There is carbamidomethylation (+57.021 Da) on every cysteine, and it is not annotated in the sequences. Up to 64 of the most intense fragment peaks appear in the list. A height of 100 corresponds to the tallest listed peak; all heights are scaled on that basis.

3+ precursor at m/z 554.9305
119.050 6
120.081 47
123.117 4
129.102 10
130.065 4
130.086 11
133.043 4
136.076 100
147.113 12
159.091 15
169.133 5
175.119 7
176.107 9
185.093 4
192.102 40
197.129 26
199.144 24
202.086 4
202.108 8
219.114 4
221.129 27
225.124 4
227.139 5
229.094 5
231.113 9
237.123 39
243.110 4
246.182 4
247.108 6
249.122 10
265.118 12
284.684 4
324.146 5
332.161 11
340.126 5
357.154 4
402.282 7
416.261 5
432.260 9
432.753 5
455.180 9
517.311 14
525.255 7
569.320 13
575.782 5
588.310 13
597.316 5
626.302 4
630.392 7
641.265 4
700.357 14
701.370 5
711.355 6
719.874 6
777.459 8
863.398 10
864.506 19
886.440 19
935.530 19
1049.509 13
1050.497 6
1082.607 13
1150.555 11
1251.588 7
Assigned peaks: 147.113 [y1] | 246.182 [y2] | 432.260 [y3] | 569.320 [y4] | 700.357 [y5] | 886.440 [y6] | 1049.509 [y7] | 525.255 [y7++] | 1150.555 [y8] | 575.782 [y8++] | 1251.588 [y9] | 626.302 [y9++] | 265.118 [b2] | 129.102 [y1-H2O] | 130.086 [y1-NH3] | 247.108 [b2-H2O] | 237.123 [a2] | 221.129 [int. TF-CO] | 231.113 [int. TF-H2O] | 249.122 [int. TF] | 324.146 [int. HW] | 641.265 [int. WMHW] | 120.081 [imm. F] | 136.076 [imm. Y] | 159.091 [imm. W]
Call: YTFTTYWMHWVK (0.99)
Explained intensity: 54%
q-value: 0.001
Neutral mass: 1661.770 Da
Termini: one end was not made by the enzyme

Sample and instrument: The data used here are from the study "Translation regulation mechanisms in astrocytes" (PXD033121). The sample derives from Mus musculus. The digest was prepared with trypsin. Instrument and fragmentation method: Q Exactive HF, HCD.